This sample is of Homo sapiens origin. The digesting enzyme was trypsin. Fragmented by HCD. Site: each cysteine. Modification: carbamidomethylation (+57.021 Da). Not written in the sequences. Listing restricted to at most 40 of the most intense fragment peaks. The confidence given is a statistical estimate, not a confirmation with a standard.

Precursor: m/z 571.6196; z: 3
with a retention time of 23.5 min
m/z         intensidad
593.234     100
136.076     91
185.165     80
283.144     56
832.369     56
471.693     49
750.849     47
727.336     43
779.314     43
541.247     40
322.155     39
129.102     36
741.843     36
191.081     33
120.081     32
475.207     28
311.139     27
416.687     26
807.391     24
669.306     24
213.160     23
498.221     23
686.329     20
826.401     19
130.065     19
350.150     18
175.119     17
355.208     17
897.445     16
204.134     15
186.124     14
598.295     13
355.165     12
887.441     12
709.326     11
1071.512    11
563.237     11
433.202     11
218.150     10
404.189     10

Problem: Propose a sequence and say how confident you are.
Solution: VIEGKN[Deamidated]SSAVEQDHAK (99%)

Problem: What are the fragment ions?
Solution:
- 129.102: y1-H2O
- 185.165: a2
- 213.160: b2
- 218.150: y2
- 355.165: y6-H2O^2+
- 355.208: y3
- 598.295: y5
- 686.329: y13^2+
- 709.326: y6-H2O
- 727.336: y6
- 741.843: y14-H2O^2+
- 750.849: y14^2+
- 807.391: y15^2+
- 826.401: y7
- 887.441: b9
- 897.445: y8
- 1071.512: y10

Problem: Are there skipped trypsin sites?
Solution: The count is 1, after K5.

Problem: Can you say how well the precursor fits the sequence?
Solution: Theory gives m/z 571.6198; the error is then -0.4 ppm.

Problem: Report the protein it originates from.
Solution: CDKN2A-interacting protein (CDKN2AIP, Q9NXV6), residues 145 to 160.

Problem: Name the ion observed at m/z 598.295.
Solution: m/z 598.295, ion y5, the last 5 residues (QDHAK), charge 1+.